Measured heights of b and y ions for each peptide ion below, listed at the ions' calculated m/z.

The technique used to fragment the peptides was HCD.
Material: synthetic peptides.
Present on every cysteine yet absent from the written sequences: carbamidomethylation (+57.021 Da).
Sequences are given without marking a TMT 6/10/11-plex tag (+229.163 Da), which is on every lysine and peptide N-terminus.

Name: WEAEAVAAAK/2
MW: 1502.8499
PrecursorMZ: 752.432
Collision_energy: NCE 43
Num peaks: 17
376.28 69 y1
416.25 56 b1
447.31 43 y2
518.35 39 y3
545.29 92 b2
589.39 45 y4
616.33 45 b3
688.46 19 y5
745.37 100 b4
759.49 17 y6
816.41 94 b5
888.54 7 y7
915.48 45 b6
959.57 9 y8
986.51 25 b7
1057.55 10 b8
1088.61 5 y9

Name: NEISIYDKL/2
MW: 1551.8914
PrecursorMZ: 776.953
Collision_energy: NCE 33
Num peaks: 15
344.21 22 b1
473.26 57 b2
489.36 100 y2
586.34 34 b3
604.39 12 y3
673.37 20 b4
711.41 29 b8^2+
767.45 27 y4
786.46 19 b5
880.53 8 y5
949.52 6 b6
967.57 26 y6
1064.55 38 b7
1080.65 14 y7
1209.69 5 y8

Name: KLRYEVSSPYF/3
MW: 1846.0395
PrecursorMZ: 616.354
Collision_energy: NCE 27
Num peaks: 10
166.09 43 y1
329.15 6 y2
426.20 17 y3
513.23 2 y4
574.86 4 b5^2+
624.40 5 b6^2+
667.91 11 b7^2+
711.43 100 b8^2+
759.96 4 b9^2+
841.49 39 b10^2+

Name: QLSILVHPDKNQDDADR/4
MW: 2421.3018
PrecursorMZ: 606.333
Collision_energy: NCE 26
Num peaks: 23
175.12 13 y1
361.18 5 y3
468.23 10 y10^3+
476.21 4 y4
510.82 24 b7^2+
513.92 19 y11^3+
546.94 3 y12^3+
558.34 4 b3
584.63 3 y13^3+
595.80 9 y8^2+
611.36 2 b12^3+
616.86 3 b9^2+
653.32 3 y9^2+
671.43 11 b4
688.05 9 b14^3+
701.84 100 y10^2+
750.07 23 b16^3+
770.37 20 y11^2+
784.51 14 b5
819.91 8 y12^2+
876.45 2 y13^2+
883.58 26 b6
1020.64 2 b7

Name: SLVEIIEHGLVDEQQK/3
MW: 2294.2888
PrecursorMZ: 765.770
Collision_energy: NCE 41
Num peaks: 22
317.20 11 b1
376.28 28 y1
430.29 19 b2
504.33 16 y2
529.35 24 b3
575.84 13 b8^2+
604.35 26 b9^2+
632.39 12 y3
641.85 2 y9^2+
658.40 100 b4
660.89 3 b10^2+
710.42 1 b11^2+
761.44 17 y4
767.94 2 b12^2+
771.48 66 b5
876.46 22 y5
884.57 26 b6
975.53 13 y6
1013.61 34 b7
1088.61 4 y7
1145.64 12 y8
1282.70 3 y9

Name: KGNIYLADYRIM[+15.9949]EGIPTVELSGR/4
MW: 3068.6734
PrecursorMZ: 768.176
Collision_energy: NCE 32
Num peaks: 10
379.75 5 b3^2+
429.74 5 y8^2+
432.26 5 y4
436.29 5 b4^2+
517.82 9 b5^2+
574.37 5 b6^2+
667.40 100 b8^2+
738.08 9 b15^3+
858.47 9 y8
868.95 55 y15^2+

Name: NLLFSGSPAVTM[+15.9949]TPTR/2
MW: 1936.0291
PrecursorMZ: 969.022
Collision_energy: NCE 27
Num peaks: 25
175.12 13 y1
344.21 42 b1
373.22 18 y3
457.30 68 b2
474.27 6 y4
570.38 100 b3
717.45 52 b4
722.35 15 y6
804.48 32 b5
821.42 4 y7
861.50 13 b6
892.46 3 y8
948.54 53 b7
989.51 37 y9
1076.54 8 y10
1116.63 9 b9
1133.56 20 y11
1215.69 16 b10
1220.59 32 y12
1316.74 4 b11
1367.66 44 y13
1463.78 5 b12
1480.75 23 y14
1564.82 4 b13
1593.83 8 y15

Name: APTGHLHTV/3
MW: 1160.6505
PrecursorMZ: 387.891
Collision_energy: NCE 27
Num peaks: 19
110.07 100 immonium H
118.09 16 y1
219.13 49 y2
301.21 89 b1
303.67 20 y5^2+
332.18 5 y6^2+
347.20 64 b5^2+
356.19 13 y3
403.74 28 b6^2+
431.23 6 y8^2+
469.28 11 y4
472.27 89 b7^2+
499.31 17 b3
522.79 37 b8^2+
556.33 65 b4
606.34 7 y5
663.36 11 y6
693.39 30 b5
806.47 57 b6

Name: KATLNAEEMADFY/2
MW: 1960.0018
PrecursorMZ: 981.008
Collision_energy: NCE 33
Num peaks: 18
182.08 3 y1
329.15 8 y2
444.18 1 y3
529.34 13 b6^2+
587.43 5 b1
593.86 37 b7^2+
658.38 100 b8^2+
723.90 33 b9^2+
759.42 17 b10^2+
816.94 91 b11^2+
872.60 3 b4
890.47 5 b12^2+
986.64 5 b5
1057.68 3 b6
1186.72 5 b7
1315.76 6 b8
1446.80 2 b9
1632.87 2 b11

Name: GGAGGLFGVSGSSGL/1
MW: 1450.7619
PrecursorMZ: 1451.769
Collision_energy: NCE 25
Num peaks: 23
287.19 3 b1
344.21 3 b2
415.25 12 b3
472.27 10 b4
507.24 4 y6
529.29 10 b5
606.31 1 y7
642.38 46 b6
663.33 3 y8
789.45 59 b7
810.40 7 y9
846.47 33 b8
923.48 2 y10
945.54 100 b9
980.50 1 y11
1032.57 37 b10
1037.53 5 y12
1089.59 18 b11
1108.56 2 y13
1165.58 6 y14
1176.62 26 b12
1263.65 26 b13
1320.67 16 b14